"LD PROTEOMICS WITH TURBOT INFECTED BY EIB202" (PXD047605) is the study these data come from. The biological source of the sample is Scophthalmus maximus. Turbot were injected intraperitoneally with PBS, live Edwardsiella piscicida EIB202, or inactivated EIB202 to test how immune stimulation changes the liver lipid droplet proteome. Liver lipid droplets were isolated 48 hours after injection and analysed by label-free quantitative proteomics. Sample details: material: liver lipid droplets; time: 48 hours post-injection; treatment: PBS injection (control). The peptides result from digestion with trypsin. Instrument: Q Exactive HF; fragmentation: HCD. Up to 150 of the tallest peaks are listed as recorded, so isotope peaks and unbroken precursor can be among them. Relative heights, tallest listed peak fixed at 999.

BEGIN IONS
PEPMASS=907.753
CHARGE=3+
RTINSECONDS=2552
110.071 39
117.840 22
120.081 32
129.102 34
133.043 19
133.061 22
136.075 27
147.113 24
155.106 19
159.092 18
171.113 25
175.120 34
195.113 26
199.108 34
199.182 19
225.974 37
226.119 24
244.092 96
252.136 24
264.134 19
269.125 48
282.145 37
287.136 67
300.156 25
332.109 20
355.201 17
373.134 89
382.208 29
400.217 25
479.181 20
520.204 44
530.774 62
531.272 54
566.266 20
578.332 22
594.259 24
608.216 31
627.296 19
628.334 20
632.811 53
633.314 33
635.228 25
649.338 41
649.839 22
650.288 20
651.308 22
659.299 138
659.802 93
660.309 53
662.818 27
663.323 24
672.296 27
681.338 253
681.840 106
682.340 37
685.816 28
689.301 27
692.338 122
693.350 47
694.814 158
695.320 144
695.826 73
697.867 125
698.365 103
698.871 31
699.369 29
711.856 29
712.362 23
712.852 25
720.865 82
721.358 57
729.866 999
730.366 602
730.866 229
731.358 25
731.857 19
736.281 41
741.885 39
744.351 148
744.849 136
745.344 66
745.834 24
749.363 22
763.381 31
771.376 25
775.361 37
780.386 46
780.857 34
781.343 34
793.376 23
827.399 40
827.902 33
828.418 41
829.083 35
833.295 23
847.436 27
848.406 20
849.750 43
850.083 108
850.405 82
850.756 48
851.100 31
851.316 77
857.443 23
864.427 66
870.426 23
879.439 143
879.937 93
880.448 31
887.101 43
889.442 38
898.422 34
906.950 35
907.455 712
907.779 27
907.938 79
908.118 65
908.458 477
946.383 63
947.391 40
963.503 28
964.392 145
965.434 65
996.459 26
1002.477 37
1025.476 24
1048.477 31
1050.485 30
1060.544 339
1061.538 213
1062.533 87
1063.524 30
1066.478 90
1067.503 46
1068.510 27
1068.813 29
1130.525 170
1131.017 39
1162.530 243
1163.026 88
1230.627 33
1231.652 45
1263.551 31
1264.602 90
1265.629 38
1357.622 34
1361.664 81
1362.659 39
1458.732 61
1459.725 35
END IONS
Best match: DQEFDTDIPTTPPPTTTTAPM[Oxidation]TTAR [95%]
PTMs: oxidation on M21; Elemental formula: C115H181N29O45S; Matched intensity: 42%; Neutral mass: 2720.237 Da; Residues whose order the peaks leave open: D1-Q2, P9-T10, P14-T17, P20-A24
Identified fragments:
y14++ 729.866
y14++ 13C 730.366
y13++ 681.338
y14++ 13C2 730.866
b8 964.392
y17++ 879.439
y14-CH4SO++ 697.867
y6 692.338
y13++ 13C 681.840
y14-CH4SO++ 13C 698.365
b2 244.092
y17++ 13C 879.937
y12 1264.602
b3 373.134
y14-H2O++ 720.865
y13 1361.664
b7 851.316
y8 864.427
b8-H2O 946.383
y14 1458.732
y12++ 632.811
y15++ 780.386
b4 520.204
b6 736.281
y13-CH4SO++ 649.338
b8-H2O 13C 947.391
y13 13C 1362.659
y13++ 13C2 682.340
int. PTT-H2O 282.145
y14 13C 1459.725
y1 175.120
int. PT 199.108
y12++ 13C 633.314
imm. F 120.081
y14-CH4SO++ 13C2 698.871
b11 1263.551
y7 763.381
y14-CH4SO++ 13C3 699.369
y17-CH4SO++ 847.436
int. PP 195.113
int. PT-CO 171.113
b5 635.228
y15-H2O++ 771.376
int. PTT 300.156
y17-H2O++ 870.426
b7-H2O 833.295
y13-CH4SO++ 13C 649.839
int. DTD 332.109